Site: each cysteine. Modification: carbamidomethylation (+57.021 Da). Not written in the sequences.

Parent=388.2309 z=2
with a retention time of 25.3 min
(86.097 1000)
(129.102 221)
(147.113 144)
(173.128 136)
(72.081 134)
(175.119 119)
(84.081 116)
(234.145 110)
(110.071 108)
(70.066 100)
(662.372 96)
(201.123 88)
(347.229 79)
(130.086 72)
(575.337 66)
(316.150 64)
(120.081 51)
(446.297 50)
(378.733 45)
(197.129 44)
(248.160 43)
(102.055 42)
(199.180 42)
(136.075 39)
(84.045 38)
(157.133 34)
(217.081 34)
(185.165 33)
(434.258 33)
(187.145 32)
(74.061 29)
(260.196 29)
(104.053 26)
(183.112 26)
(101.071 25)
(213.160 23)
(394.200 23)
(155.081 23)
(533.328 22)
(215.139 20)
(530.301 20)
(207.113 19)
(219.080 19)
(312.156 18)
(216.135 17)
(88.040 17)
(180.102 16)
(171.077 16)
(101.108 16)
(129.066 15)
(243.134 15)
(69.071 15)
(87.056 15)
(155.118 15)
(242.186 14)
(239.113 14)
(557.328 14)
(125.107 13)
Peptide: LSEVLSK, firm
Calculated mass: 774.4487 Da
Precursor mass error: -1.9 ppm
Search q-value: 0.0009
Order taken from the database: none
Ion assignments: [(72.081, "immonium V"), (84.045, "immonium E-18"), (84.081, "immonium K-17"), (86.097, "immonium L/I"), (101.108, "immonium K"), (102.055, "immonium E"), (129.102, "y1-18"), (130.086, "y1-17"), (147.113, "y1"), (173.128, "a2"), (183.112, "b2-18"), (185.165, "internal-VL-28"), (201.123, "b2"), (213.160, "internal-VL"), (215.139, "y4-17(2+)"), (216.135, "y2-18"), (217.081, "internal-SE"), (234.145, "y2"), (312.156, "b3-18"), (316.150, "internal-SEV"), (347.229, "y3"), (446.297, "y4"), (557.328, "y5-18"), (575.337, "y5"), (662.372, "y6")]

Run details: Taxon: Nasonia vitripennis. Proteins were proteolysed with trypsin. Note that the instrument was Q Exactive HF.